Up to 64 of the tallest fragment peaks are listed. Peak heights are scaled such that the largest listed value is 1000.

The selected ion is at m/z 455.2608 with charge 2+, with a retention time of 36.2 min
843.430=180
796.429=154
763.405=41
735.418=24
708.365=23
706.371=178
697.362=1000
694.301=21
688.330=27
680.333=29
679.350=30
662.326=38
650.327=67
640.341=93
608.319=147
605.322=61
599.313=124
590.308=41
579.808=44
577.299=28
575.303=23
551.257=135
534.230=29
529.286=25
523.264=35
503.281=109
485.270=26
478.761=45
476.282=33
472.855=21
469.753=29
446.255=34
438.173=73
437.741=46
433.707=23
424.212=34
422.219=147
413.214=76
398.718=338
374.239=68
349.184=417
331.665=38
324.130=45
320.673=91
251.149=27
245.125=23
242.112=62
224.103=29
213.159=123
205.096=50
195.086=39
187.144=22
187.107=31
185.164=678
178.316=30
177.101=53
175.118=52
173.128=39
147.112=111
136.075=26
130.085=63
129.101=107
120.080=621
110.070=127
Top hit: LVGHENLK
Reliability: firm
Formula: C40H68N12O12 | Calculated monoisotopic mass: 908.5080 Da | Precursor mass error: -1.0 ppm | Explained intensity: 59% | Stretches of unproven order: none
Fragment assignments:
y1: 147.112
y3: 374.239
y4: 503.281
y5: 640.341
y5^2+: 320.673
y6: 697.362
y6^2+: 349.184
y7: 796.429
y7^2+: 398.718
b2: 213.159
b6: 650.327
b7: 763.405
y1-18: 129.101
y1-17: 130.085
y4-18: 485.270
y6-18: 679.350
y6-17: 680.333
a2: 185.164
a7: 735.418
precursor-18^2+: 446.255
internal GH: 195.086
internal GHE: 324.130
internal GHEN: 438.173
imm. H: 110.070

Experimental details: The study covers Yarrowia lipolytica and Rhodotorula toruloides. Experimental condition: strain: IFO0880; material: cells; method: label-free data-dependent acquisition, Orbitrap Fusion Lumos. Cleavage enzyme: trypsin. Fragmentation mode: HCD.